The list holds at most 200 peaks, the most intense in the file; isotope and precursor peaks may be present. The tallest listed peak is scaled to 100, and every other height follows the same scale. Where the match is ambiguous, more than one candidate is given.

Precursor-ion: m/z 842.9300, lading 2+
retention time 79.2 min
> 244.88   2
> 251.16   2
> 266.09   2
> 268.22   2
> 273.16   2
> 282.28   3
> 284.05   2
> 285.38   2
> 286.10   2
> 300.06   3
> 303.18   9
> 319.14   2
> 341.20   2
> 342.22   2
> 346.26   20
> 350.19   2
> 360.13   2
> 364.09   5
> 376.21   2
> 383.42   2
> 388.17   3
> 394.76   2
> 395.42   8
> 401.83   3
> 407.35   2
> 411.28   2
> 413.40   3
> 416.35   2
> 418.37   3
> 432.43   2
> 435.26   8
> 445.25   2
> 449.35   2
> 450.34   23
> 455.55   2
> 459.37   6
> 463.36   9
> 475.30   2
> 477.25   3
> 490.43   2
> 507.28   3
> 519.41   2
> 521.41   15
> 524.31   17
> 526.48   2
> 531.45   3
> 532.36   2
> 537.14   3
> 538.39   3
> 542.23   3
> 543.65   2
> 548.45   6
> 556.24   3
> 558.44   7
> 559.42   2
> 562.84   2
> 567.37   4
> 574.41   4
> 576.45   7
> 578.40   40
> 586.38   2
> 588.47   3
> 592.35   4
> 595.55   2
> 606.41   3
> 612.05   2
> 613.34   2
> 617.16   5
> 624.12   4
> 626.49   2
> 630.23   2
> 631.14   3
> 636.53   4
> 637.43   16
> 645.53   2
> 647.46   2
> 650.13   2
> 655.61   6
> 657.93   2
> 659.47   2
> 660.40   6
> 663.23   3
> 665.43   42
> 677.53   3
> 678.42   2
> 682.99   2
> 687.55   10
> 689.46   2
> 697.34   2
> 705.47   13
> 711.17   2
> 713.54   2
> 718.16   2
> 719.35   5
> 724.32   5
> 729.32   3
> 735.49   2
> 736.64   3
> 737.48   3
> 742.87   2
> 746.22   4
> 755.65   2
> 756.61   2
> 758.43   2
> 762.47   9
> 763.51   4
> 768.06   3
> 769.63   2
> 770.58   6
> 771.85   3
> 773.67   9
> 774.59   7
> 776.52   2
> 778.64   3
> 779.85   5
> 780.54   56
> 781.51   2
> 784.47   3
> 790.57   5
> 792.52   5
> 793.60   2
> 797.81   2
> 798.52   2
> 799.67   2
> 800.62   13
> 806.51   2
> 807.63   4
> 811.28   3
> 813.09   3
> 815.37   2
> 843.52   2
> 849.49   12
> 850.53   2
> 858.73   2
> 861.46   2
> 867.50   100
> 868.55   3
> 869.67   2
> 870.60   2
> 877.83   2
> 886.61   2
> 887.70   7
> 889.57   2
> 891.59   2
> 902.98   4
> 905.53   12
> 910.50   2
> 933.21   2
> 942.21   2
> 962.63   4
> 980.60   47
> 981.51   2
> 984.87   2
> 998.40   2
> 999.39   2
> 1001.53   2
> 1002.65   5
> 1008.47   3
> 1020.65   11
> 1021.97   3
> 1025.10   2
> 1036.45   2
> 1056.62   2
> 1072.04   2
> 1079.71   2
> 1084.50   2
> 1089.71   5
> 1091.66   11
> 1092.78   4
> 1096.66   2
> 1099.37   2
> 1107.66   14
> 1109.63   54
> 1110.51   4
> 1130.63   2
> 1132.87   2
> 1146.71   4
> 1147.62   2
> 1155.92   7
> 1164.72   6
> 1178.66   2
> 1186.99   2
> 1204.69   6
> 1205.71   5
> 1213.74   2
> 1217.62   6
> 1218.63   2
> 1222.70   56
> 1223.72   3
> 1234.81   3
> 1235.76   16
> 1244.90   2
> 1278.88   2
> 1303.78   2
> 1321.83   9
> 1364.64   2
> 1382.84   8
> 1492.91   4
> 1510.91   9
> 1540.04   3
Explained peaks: 303.18 [y2]; 346.26 [b3-H2O]; 450.34 [y3]; 463.36 [b4]; 521.41 [y4]; 548.45 [a5]; 558.44 [b5-H2O]; 559.42 [b5-H2O 13C]; 576.45 [b5]; 578.40 [y5]; 647.46 [y6-H2O]; 665.43 [y6]; 677.53 [a6]; 687.55 [b6-H2O]; 705.47 [b6]; 762.47 [y7-H2O]; 780.54 [y7]; 781.51 [y7 13C]; 800.62 [b7-H2O]; 849.49 [y8-H2O]; 850.53 [y8-H2O 13C]; 867.50 [y8]; 868.55 [y8 13C]; 905.53 [b8]; 962.63 [y9-H2O]; 980.60 [y9]; 981.51 [y9 13C]; 1002.65 [b9-H2O]; 1020.65 [b9]; 1089.71 [b10-H2O]; 1091.66 [y10-H2O]; 1092.78 [y10-H2O 13C]; 1107.66 [b10]; 1109.63 [y10]; 1110.51 [y10 13C]; 1146.71 [b11-H2O]; 1147.62 [b11-H2O 13C]; 1164.72 [b11]; 1204.69 [y11-H2O]; 1217.62 [b12-H2O]; 1218.63 [b12-H2O 13C]; 1222.70 [y11]; 1223.72 [y11 13C]; 1235.76 [b12]; 1321.83 [y12]; 1382.84 [b13]; 1492.91 [b14-H2O]; 1510.91 [b14]
Best candidate: YSLVLELSDSGAFQR - 0.99
Modifications: none; Elemental formula: C75H117N19O25; Matched intensity: 62%; Backbone bonds with an ion: 12 of 14; Neutral mass: 1683.845 Da; Residues the ladder does not order: Y1-L3

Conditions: Taxon: Ovis aries. Experimental condition: strain: Ile-de-France; material: granulosa cells from preovulatory follicles; fraction: gel band 3. The digestion used trypsin. MS used: LTQ Orbitrap Velos. Fragment masses are of low resolution, good to about 0.5 m/z.